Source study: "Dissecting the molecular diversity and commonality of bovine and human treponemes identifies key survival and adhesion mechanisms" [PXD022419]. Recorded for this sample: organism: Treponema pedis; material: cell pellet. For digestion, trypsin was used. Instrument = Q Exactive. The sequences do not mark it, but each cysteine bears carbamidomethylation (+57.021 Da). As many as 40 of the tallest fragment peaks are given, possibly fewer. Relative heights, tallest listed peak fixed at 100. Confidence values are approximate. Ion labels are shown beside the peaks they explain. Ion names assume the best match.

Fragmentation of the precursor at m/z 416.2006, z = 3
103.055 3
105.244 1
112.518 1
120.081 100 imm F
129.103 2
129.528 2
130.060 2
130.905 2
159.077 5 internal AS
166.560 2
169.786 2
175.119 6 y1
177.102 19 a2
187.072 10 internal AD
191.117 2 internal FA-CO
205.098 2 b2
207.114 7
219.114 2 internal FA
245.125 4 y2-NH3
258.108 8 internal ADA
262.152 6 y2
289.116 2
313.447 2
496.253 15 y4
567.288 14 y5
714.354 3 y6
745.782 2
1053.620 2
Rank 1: GFADAAFASFSR
Probability: 99%
Other contenders: nothing close
Modifications: none
Chemical formula: C57H79N15O17
Precursor mass error: +1.7 ppm
Explained intensity: 86%
Bond coverage: 6 of 11
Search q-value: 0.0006